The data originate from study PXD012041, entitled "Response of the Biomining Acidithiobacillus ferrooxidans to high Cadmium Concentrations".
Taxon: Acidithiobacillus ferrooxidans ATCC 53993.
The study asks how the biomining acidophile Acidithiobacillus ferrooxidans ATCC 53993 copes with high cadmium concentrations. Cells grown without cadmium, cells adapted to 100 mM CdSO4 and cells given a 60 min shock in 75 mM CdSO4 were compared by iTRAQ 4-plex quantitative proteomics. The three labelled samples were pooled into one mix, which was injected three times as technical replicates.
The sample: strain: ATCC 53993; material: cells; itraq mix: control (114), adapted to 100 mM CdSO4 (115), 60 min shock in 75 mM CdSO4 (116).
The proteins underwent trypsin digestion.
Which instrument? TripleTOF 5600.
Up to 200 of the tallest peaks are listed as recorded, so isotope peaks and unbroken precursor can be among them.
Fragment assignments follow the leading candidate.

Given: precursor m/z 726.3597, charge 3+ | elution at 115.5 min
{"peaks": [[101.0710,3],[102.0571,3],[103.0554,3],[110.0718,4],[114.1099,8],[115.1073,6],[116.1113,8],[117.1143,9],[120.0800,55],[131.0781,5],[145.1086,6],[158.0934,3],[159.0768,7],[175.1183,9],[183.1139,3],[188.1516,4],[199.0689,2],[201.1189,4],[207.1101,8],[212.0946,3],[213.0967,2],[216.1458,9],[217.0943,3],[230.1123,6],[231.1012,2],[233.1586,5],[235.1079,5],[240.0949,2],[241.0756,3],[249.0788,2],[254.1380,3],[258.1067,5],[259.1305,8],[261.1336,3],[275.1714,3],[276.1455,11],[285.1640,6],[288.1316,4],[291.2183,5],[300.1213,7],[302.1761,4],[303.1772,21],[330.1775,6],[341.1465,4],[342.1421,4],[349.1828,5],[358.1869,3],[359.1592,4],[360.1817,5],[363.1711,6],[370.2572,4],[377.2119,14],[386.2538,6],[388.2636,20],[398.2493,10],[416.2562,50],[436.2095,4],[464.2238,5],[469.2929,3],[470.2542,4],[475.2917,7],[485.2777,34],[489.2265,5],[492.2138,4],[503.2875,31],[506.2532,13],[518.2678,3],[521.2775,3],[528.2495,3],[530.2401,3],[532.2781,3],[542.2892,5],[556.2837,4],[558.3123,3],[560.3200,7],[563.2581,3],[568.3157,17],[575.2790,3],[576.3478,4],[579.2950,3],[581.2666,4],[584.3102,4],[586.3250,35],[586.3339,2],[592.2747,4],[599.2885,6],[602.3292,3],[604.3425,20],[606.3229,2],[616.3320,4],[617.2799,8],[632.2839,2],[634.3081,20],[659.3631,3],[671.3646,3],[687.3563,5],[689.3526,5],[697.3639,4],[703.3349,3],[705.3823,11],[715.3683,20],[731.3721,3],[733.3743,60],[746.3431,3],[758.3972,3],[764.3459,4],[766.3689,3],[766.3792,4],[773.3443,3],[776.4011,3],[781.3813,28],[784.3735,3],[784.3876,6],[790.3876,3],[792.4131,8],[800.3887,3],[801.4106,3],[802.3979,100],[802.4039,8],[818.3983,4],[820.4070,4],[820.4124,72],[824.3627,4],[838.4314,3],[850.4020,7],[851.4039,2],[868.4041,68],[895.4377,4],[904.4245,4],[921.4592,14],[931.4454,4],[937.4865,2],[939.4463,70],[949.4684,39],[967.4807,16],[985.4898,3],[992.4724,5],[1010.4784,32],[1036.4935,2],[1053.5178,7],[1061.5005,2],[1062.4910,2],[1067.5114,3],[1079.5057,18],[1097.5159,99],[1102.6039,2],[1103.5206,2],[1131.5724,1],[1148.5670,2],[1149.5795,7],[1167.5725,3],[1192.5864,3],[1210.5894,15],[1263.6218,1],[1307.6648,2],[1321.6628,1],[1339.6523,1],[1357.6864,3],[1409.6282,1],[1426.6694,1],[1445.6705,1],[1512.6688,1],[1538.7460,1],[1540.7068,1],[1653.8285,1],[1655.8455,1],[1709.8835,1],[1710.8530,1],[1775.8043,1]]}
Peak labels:
y1 175.1183
y3 377.2119
y4 506.2532
y5 634.3081
y6 781.3813
y7 868.4041
y8 939.4463
y9 1010.4784
y10 1097.5159
y11 1210.5894
y12 1357.6864
b1 216.1458
b2 303.1772
b3 416.2562
b4 503.2875
b5 604.3425
b6 733.3743
b7 820.4124
b8 967.4807
b10 1167.5725
y1-NH3 158.0934
y3-NH3 360.1817
y4-NH3 489.2265
y5-NH3 617.2799
y6-NH3 764.3459
y7-H2O 850.4020
y9-H2O 992.4724
y10-H2O 1079.5057
y11-H2O 1192.5864
y12-H2O 1339.6523
y13-H2O 1426.6694
b2-H2O 285.1640
b3-H2O 398.2493
b4-H2O 485.2777
b5-H2O 586.3250
b6-H2O 715.3683
b7-H2O 802.4039
b8-H2O 949.4684
b10-H2O 1149.5795
b15-H2O 1653.8285
a1 188.1516
a3 388.2636
a5 576.3478
a6 705.3823
a7 792.4131
internal-SA 159.0768
internal-SF-CO 207.1101
internal-SF-H2O 217.0943
internal-SAA 230.1123
internal-SF 235.1079
internal-QE-H2O 240.0949
internal-QE 258.1067
Imm-Q 101.0710
Imm-F 120.0800
cleaved tag 145.1086
tag reporter 114.1099
tag reporter 115.1073
tag reporter 116.1113
tag reporter 117.1143
y7-H2O 13C 851.4039
Putative peptide: [iTRAQ4plex]-ASLSTESFISAASFQETTR - 99%
Chemical formula: C91[13C]3H149N24[15N]O34
Calculated mass: 2176.0770 Da
Intensity explained: 68%
Bonds covered: 17 of 18
Neutral mass: 2176.057 Da
Stretches of unproven order: none